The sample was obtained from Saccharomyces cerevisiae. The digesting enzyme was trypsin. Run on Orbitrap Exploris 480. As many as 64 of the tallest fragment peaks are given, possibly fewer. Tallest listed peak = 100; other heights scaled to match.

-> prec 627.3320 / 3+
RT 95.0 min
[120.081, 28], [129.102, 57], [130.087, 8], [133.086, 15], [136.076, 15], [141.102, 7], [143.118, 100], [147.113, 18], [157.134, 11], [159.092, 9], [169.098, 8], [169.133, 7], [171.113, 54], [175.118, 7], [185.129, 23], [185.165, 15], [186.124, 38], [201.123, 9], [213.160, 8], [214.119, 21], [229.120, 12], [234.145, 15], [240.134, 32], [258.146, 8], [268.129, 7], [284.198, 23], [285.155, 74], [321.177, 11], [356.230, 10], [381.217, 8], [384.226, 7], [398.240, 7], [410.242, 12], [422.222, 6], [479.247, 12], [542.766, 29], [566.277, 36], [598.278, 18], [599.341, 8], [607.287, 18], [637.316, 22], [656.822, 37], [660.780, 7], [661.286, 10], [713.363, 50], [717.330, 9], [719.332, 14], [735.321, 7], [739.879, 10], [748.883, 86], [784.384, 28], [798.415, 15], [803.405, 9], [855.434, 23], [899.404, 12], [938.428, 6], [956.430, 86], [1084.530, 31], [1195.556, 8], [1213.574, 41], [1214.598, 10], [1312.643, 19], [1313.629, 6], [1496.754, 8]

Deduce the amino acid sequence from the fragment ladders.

The precursor ion (m/z 627.3320, charge 3+) has a neutral mass of 1878.974 Da.

y-ion ladder, read starting at the C-terminus, from H2O plus a proton (19.018):
y1 147.113: +128.095 = K
y2 234.145: +87.032 = S
y3 321.177: +87.032 = S
y4 422.222: +101.045 = T
y5 479.247: +57.025 = G
y6 566.277: +87.030 = S
y7 637.316: +71.039 = A
y8 784.384: +147.068 = F
y9 899.404: +115.020 = D
y10 956.430: +57.026 = G
y11 1084.530: +128.100 = K
y12 1213.574: +129.044 = E
y13 1312.643: +99.069 = V
y15 1496.754: +184.111 = a mass that would fit A + L/I
Last y -> MH+ (whole peptide): 383.23 = a gap, left open

b ladder (N-terminus first), start = proton (1.007):
b2 171.113: +170.106 = a mass that would fit A + V, or G + L/I
b3 285.155: +114.042 = N
b4 384.226: +99.071 = V

Sequence with mass gaps: [gap 170.106]NV[gap 184.111]VEKGDFASGTSSK.

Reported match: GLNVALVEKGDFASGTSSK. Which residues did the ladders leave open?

170.106 Da is GL, whose residues add up to 170.106.
184.111 Da is AL, whose residues add up to 184.121.
Peptide mass: 1878.969 Da (calculated).

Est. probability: 99%
Matched peaks: 120.081 [immonium F], 129.102 [y1-H2O], 130.087 [y1-NH3], 143.118 [a2], 147.113 [y1], 157.134 [internal AL-CO], 171.113 [b2], 185.129 [internal AL], 185.165 [internal LV-CO], 186.124 [internal KG], 201.123 [internal VE-CO], 213.160 [internal LV], 214.119 [internal NV], 229.120 [internal VE], 234.145 [y2], 240.134 [internal EK-H2O], 258.146 [internal EK], 268.129 [b3-NH3], 284.198 [internal VAL], 285.155 [b3], 321.177 [y3], 356.230 [a4], 384.226 [b4], 398.240 [internal LNVA], 422.222 [y4], 479.247 [y5], 542.766 [y11^2+], 566.277 [y6], 598.278 [y12-H2O^2+], 607.287 [y12^2+], 637.316 [y7], 656.822 [y13^2+], 713.363 [y14^2+], 739.879 [y15-H2O^2+], 748.883 [y15^2+], 784.384 [y8], 798.415 [y16^2+], 855.434 [y17^2+], 899.404 [y9], 938.428 [y10-H2O], 956.430 [y10], 1084.530 [y11], 1195.556 [y12-H2O], 1213.574 [y12], 1312.643 [y13], 1496.754 [y15]